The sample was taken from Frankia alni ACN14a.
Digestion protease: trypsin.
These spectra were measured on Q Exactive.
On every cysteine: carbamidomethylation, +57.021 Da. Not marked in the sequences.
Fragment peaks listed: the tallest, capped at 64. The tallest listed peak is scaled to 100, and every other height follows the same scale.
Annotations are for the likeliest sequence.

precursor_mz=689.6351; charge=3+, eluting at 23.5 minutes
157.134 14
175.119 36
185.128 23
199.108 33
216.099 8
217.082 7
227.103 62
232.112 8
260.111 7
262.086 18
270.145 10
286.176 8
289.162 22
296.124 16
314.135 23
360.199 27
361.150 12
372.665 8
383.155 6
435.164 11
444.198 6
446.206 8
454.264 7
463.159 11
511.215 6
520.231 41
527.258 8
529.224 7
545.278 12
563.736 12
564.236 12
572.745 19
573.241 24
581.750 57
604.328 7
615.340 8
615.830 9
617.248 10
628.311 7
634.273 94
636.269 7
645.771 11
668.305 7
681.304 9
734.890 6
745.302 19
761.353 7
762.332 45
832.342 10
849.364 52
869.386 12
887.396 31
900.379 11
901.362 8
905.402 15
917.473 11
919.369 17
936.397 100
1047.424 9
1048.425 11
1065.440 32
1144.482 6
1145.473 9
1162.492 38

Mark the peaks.
y1 175.119; y2 289.162; y3 360.199; y4 520.231; y5 634.273; y6 762.332; y7 849.364; y8 936.397; y9 1065.440; y10 1162.492; y10++ 581.750; b2 185.128; b3 286.176; b4 446.206; b5 545.278; b7 761.353; b9 905.402; y5-NH3 617.248; y6-NH3 745.302; y7-NH3 832.342; y8-NH3 919.369; y9-H2O 1047.424; y10-H2O 1144.482; y10-NH3 1145.473; y10-H2O++ 572.745; y10-NH3++ 573.241; b6-H2O 628.311; b9-H2O 887.396; a2 157.134; internal PE-CO 199.108; internal SQ 216.099; internal TD 217.082; internal PE 227.103; internal TC 262.086; internal SPE-H2O 296.124; internal SPE 314.135; internal PESSQ 529.224; y9-H2O isotope 1048.425

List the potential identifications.
LATCVTDGSPESSQNCANR
Confidence: confident

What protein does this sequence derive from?
High-affinity branched chain amino acid ABC transporter, amino acid-binding protein (FRAAL0792, Q0RSK1), residues 44 to 62.

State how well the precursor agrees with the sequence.
Calc. m/z 689.6337, error +2.0 ppm.